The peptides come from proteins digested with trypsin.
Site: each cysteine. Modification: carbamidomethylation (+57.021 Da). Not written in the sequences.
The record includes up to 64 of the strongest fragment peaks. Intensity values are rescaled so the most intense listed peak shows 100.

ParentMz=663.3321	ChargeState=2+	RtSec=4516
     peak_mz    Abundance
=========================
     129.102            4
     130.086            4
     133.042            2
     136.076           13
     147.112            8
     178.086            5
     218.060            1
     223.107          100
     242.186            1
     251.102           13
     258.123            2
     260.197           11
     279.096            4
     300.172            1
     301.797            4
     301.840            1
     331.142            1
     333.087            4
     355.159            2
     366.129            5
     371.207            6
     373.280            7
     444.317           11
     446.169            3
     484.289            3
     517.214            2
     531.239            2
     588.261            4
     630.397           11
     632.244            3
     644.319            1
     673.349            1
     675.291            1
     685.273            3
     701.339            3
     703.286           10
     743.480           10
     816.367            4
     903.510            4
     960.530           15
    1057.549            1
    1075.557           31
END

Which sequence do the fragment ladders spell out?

Precursor: m/z 663.3321; charge: 2+; neutral mass: 1324.650 Da.

Stepping through the y ions from the C-terminus, beginning from water plus a proton (19.018):
y1 147.112: +128.094 = K
y2 260.197: +113.085 = L/I
y3 373.280: +113.083 = L/I
y4 444.317: +71.037 = A
y5 630.397: +186.080 = W
y6 743.480: +113.083 = L/I
y7 903.510: +160.030 = C(+57.02)
y8 960.530: +57.020 = G
y9 1075.557: +115.027 = D
Step from the last y ion to MH+: 250.10 = maybe S + Y; order not shown

The b series goes from the N-terminus, and its starting value is a proton (1.007):
b2 251.102: +250.095 = maybe S + Y; order not shown
b3 366.129: +115.027 = D

Reading, N- to C-terminus: [250.095]DGCLWALLK (unresolved stretches are given as masses). L stands for leucine or isoleucine, which have the same mass.

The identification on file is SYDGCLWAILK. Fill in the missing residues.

250.095 = SY (calculated 250.095)
The whole peptide comes to 1324.649 Da, against 1324.650 measured.

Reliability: 99%
What each peak is: 129.102: y1-H2O | 130.086: y1-NH3 | 133.042: C(cam) immonium | 136.076: Y immonium | 147.112: y1 | 218.060: internal GC | 223.107: a2 | 242.186: y2-H2O | 251.102: b2 | 258.123: internal WA | 260.197: y2 | 279.096: internal YD | 300.172: internal LW | 331.142: internal GCL | 333.087: internal DGC | 366.129: b3 | 371.207: internal LWA | 373.280: y3 | 444.317: y4 | 446.169: internal DGCL | 484.289: internal LWAI | 531.239: internal CLWA | 630.397: y5 | 743.480: y6 | 903.510: y7 | 960.530: y8 | 1057.549: y9-H2O | 1075.557: y9